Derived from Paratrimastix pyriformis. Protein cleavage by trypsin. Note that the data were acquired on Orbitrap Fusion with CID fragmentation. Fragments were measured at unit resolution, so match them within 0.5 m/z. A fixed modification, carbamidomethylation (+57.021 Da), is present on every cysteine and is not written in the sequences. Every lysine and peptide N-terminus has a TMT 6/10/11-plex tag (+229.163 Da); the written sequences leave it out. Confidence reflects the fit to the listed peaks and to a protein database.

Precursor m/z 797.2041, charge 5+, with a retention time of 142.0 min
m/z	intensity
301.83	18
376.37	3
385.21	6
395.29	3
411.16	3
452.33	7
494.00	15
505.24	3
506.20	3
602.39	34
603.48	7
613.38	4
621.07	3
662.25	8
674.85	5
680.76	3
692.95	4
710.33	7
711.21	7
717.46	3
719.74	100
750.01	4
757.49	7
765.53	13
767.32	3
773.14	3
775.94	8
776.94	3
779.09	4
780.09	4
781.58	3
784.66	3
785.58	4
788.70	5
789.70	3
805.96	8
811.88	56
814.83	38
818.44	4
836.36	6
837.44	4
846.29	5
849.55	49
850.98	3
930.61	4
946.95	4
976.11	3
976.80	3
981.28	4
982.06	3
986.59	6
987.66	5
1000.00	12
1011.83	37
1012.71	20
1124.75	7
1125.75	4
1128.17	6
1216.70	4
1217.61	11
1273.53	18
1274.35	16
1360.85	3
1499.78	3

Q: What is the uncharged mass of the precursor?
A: 3980.984 Da, where the mass equals 5 times (m/z − 1.00728).

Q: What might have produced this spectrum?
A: GMEDPHIDFIENPPAEPEIALPDPAAPATDPEK
Reliability: 99%

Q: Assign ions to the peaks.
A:
719.74: y12++
811.88: y14++
814.83: b12++
1011.83: b16++
602.39: y3+
301.83: y3++
1273.53: b21++
494.00: y7++
662.25: b4+
603.48: y3+ iso1
757.49: b11++
986.59: y7+
1216.70: b20++
692.95: b10++
613.38: y10++
818.44: y5+
946.95: b15++
981.28: y17++
376.37: y1+
717.46: y4+